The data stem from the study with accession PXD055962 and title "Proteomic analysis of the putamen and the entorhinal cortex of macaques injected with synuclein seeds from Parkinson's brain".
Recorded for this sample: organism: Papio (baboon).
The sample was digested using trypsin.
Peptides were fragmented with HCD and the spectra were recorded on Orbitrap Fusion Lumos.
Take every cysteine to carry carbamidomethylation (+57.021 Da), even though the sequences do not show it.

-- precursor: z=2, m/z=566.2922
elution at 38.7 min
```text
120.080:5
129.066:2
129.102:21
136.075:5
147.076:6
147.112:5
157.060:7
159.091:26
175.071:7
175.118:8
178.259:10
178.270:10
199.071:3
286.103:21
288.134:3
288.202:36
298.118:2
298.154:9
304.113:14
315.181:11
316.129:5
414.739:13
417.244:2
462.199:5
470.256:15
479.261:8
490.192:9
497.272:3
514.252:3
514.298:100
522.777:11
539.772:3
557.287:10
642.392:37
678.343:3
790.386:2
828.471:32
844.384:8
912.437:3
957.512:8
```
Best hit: SSEWKPEIR
Probability: 0.99
Mods: none
Monoisotopic mass: 1130.5720 Da
Backbone bonds with an ion: 8 of 8
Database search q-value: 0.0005
From protein: Neural cell adhesion molecule 1 (NCAM1, A0A2I3NI70)
Position in protein: 710-718
Observed mass: 1130.570 Da
Specificity: one end was not made by the enzyme
Residues the ladder does not order: none
Ion assignments: y(1) 175.118; y(2) 288.202; y(3) 417.244; y(4) 514.298; y(5) 642.392; y(6) 828.471; y(6)++ 414.739; y(7) 957.512; y(7)++ 479.261; y(8)++ 522.777; b(2) 175.071; b(3) 304.113; b(4) 490.192; b(7) 844.384; y(4)-NH3 497.272; y(7)-H2O++ 470.256; b(2)-H2O 157.060; b(3)-H2O 286.103; a(2) 147.076; a(4) 462.199; p-H2O++ 557.287; internal EW-CO 288.134; internal EW-H2O 298.118; internal WK 315.181; internal EW 316.129; imm W 159.091